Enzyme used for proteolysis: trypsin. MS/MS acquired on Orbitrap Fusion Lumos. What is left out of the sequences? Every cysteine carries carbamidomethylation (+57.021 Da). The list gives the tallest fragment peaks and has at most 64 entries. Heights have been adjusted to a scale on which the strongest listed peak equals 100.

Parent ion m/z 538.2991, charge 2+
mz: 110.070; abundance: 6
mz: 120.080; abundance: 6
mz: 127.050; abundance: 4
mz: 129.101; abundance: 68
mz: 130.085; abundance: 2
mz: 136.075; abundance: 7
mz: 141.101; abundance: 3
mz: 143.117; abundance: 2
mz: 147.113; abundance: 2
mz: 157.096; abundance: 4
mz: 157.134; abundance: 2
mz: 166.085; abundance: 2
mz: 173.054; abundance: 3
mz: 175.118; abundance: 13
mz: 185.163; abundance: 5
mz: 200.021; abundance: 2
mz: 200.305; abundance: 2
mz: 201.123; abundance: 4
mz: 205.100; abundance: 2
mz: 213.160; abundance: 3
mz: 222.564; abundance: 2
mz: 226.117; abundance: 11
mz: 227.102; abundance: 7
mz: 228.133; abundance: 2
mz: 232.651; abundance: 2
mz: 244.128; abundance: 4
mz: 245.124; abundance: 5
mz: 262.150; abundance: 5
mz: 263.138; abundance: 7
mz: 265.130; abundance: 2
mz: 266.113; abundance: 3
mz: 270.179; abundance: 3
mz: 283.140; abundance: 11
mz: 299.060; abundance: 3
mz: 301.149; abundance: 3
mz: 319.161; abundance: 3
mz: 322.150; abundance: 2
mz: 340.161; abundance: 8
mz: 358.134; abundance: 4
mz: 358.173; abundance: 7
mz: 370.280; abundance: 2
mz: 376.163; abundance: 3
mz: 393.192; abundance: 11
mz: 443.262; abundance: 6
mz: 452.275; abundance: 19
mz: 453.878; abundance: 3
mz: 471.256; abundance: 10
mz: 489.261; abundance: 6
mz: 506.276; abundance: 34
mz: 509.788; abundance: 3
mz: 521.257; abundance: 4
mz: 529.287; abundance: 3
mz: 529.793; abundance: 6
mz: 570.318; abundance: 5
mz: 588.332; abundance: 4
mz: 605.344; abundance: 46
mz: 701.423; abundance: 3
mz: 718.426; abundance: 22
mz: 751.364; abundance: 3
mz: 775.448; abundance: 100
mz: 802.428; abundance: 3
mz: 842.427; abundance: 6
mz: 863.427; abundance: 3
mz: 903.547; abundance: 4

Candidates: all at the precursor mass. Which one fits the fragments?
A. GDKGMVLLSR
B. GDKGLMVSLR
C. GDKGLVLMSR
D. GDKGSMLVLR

C - GDKGLVLMSR.

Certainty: 99%
Annotated peaks: 175.118 is y1, 262.150 is y2, 393.192 is y3, 506.276 is y4, 605.344 is y5, 718.426 is y6, 775.448 is y7, 903.547 is y8, 452.275 is y8^2, 509.788 is y9^2, 173.054 is b2, 301.149 is b3, 358.173 is b4, 471.256 is b5, 570.318 is b6, 245.124 is y2-17, 376.163 is y3-17, 283.140 is b3-18, 340.161 is b4-18, 443.262 is a5, 529.287 is precursor-18^2, 529.793 is precursor-17^2, 185.163 is int LV-28, 213.160 is int LV, 244.128 is int DK, 270.179 is int GLV